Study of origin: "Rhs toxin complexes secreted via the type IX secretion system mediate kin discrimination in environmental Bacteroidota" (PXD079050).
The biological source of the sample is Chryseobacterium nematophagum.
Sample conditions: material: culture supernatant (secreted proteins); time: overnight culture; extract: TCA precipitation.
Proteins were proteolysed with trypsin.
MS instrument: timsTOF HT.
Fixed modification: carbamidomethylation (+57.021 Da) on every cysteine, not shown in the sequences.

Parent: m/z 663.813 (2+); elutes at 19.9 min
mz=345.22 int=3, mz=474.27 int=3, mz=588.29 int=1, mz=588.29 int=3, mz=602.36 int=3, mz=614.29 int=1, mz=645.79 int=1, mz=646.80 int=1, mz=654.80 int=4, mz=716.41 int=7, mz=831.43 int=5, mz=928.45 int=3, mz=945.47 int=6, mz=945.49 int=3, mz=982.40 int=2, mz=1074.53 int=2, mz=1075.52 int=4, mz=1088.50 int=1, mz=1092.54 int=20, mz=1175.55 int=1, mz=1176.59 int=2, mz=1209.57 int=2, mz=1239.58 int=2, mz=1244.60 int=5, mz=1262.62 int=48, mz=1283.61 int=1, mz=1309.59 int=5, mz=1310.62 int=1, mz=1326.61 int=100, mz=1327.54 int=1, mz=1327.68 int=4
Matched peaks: [(345.22, "y3 +IGR"), (474.27, "y4 +E"), (602.36, "y5 +K"), (716.41, "y6 +N"), (831.43, "y7 +D"), (945.47, "y8 +N"), (1092.54, "y9 +F"), (1239.58, "y10 +M(+15.99)"), (982.40, "b8"), (928.45, "y8-NH3"), (1074.53, "y9-H2O"), (1075.52, "y9-NH3"), (1088.50, "b10-CH4SO"), (654.80, "prec-H2O++"), (1326.61, "prec")]
Best candidate: SM(+15.99)FNDNKEIGR - secure, 99%
Mods: oxidation on M2
Calculated monoisotopic mass: 1325.6034 Da
Cleavages seen: 8 of 10
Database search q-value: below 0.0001
Source protein: Chaperone protein DnaK (dnaK, A0A3M7LBM4)
Residues: 440-450
Species: Chryseobacterium nematophagum
Precursor neutral mass: 1325.611 Da